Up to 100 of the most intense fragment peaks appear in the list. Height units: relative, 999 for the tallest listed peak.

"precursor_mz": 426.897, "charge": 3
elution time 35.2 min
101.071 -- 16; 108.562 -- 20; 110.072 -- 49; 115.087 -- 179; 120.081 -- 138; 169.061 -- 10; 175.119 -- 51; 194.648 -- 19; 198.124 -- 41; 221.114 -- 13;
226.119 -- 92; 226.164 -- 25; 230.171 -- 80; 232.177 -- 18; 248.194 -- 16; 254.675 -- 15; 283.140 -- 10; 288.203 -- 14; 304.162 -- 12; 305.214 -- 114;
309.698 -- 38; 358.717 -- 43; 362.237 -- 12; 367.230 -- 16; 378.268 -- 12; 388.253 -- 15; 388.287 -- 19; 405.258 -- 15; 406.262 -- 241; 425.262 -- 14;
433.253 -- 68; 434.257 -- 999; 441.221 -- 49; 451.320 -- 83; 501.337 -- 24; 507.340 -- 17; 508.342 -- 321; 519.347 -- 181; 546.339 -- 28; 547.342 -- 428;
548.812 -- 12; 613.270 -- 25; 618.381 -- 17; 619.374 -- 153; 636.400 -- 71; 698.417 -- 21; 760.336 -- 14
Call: (tmtpro)-TLFGDHER
P(correct): 99%
PTMs: a TMTpro tag on the N-terminus; Elemental formula: C50[13C]7H88N14[15N]2O17; Measured neutral mass: 1277.669 Da; Order not fixed by the main ion series: G4-D5
Labelled peaks:
| m/z | ion |
|---|---|
| 110.072 | H immonium |
| 120.081 | F immonium |
| 175.119 | y1 |
| 221.114 | y3++ |
| 304.162 | y2 |
| 305.214 | intact tag |
| 378.268 | a1 |
| 406.262 | b1 |
| 441.221 | y3 |
| 501.337 | b2-H2O |
| 519.347 | b2 |
| 613.270 | y5 |
| 760.336 | y6 |

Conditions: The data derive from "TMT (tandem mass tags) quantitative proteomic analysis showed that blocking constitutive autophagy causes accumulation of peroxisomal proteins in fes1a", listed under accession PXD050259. Material from Arabidopsis thaliana was analysed. The study asks how autophagy contributes to acquired thermotolerance in Arabidopsis lacking the HSP70 co-chaperone FES1a. atg7 and atg7 fes1a seedlings were heat-acclimated, exposed to lethal heat stress and allowed to recover for 24 h, with unstressed seedlings as controls, in three biological replicates. Proteomes were compared by TMT quantitative proteomics. The protease used was trypsin. Instrument: Q Exactive HF, HCD.